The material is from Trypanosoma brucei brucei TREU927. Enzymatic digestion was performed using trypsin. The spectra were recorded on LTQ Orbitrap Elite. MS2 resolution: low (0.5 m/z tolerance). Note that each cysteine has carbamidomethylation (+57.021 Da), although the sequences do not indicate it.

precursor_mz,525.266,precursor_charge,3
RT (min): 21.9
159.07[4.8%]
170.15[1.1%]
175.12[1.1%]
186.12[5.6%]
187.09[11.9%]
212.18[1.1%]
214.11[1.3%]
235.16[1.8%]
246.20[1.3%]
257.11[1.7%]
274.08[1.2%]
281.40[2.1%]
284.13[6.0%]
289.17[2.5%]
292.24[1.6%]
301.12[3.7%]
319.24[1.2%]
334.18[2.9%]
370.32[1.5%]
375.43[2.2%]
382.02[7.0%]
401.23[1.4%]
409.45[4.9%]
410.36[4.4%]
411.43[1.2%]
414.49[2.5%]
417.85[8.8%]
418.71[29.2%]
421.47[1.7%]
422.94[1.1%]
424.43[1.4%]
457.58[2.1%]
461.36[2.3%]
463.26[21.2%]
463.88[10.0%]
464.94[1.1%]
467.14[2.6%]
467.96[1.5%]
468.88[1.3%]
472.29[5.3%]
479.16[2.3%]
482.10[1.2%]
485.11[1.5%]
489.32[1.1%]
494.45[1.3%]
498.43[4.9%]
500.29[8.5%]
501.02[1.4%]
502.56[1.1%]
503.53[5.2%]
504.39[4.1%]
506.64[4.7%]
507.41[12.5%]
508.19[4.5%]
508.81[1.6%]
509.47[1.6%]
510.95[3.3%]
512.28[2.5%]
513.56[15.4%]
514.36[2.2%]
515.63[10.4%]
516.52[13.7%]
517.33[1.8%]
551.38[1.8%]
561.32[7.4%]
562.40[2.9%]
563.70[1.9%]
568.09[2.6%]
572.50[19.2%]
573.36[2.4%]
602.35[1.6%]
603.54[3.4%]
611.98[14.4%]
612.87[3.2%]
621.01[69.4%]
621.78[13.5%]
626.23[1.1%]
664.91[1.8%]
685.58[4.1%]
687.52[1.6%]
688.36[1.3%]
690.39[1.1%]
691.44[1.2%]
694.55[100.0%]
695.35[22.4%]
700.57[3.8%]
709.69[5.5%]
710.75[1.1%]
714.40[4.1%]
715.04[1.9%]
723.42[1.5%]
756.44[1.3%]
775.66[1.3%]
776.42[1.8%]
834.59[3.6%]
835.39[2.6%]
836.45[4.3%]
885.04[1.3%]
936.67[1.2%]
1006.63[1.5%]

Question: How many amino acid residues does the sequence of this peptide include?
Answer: 14 amino acid residues.

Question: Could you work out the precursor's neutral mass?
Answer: Neutral mass: 1572.776 Da; formula: (m/z − 1.00728) × 3.

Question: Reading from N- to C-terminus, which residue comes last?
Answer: Lysine, written K.

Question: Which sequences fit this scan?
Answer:
1. GEFPHGMKEPAFVK (very strong, 99%)

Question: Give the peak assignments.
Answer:
  159.07 a2
  187.09 b2
  334.18 b3
  463.26 y12^3
  507.41 b9^2
  561.32 y5
  562.40 y5 iso1
  568.09 b5
  572.50 y10^2
  611.98 y11-H2O^2
  621.01 y11^2
  694.55 y12^2
  714.40 b13^2

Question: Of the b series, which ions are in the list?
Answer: b2, b3, b5, b9 and b13.

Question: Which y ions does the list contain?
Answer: y5, y10, y11 and y12.

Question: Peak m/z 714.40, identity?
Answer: Assignment for m/z 714.40: b13^2, i.e. the first 13 residues (GEFPHGMKEPAFV), charge 2+.